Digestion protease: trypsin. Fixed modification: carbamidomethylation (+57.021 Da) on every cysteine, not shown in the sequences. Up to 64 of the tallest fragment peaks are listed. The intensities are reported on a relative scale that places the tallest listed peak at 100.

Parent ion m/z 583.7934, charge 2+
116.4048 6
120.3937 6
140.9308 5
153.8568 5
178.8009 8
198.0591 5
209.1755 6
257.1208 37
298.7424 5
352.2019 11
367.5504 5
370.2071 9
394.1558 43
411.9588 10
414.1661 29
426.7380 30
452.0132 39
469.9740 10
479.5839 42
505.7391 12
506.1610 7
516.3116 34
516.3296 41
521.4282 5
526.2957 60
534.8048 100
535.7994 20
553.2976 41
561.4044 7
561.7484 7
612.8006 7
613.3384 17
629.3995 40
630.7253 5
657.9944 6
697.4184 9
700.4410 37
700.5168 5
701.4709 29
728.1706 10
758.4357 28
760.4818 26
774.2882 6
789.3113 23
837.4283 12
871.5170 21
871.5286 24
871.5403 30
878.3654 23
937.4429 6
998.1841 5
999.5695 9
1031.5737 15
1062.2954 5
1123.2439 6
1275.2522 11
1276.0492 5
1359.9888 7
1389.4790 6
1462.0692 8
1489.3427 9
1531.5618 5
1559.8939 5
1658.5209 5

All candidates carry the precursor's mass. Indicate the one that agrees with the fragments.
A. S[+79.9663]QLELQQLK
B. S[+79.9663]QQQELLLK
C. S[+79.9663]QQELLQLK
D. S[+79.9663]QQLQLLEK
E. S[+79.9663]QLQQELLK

Option A. Count the b and y ions that match: 5 for A, 2 for B, 2 for C, 2 for D and 3 for E.

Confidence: high, 98%
Assigned peaks: 370.2071 -> LQQ internal, 516.3116 -> y4, 534.8048 -> precursor-H3PO4++, 553.2976 -> b5-H3PO4, 629.3995 -> y5, 758.4357 -> y6, 871.5286 -> y7, 999.5695 -> y8